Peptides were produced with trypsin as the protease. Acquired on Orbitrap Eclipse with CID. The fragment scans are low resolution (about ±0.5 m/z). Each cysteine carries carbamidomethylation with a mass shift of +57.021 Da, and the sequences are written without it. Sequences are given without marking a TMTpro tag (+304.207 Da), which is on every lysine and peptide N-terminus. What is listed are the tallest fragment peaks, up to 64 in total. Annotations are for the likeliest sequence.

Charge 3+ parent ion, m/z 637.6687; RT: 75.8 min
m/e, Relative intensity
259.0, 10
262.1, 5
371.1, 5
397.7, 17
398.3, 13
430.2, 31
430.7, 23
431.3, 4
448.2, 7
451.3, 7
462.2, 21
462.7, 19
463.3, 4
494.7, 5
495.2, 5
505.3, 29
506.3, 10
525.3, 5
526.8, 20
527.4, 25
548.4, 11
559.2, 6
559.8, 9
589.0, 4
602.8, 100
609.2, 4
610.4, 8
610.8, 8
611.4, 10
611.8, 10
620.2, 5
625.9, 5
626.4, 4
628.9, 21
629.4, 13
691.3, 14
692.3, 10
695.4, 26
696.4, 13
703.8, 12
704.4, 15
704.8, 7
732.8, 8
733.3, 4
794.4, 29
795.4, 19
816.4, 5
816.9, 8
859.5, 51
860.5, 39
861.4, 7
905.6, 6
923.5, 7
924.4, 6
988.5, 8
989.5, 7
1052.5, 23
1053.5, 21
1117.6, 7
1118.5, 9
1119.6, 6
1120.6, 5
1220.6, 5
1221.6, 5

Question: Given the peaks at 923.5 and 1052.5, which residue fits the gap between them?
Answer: The interval measures 129.0 and matches glutamate (E), residue mass 129.0.

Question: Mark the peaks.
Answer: 262.1 y2 +SR, 448.2 y4 +SV, 505.3 y5 +G, 691.3 y6 +W, 859.5 y8 +PA, 430.2 y8++, 988.5 y9 +E, 494.7 y9++, 1117.6 y10 +E, 559.2 y10++, 525.3 b2 +YG, 695.4 b4 +GL, 794.4 b5 +V, 397.7 b5++, 923.5 b6 +E, 462.2 b6++, 1052.5 b7 +E, 526.8 b7++, 1220.6 b9 +PA, 610.8 b9++, 704.4 b10++ +W, 905.6 b6-H2O, 816.4 b13-H2O++, 506.3 y5 isotope, 696.4 b4 isotope, 795.4 b5 isotope

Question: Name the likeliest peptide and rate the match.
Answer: YGGLVEEPAWGSVSR (very high)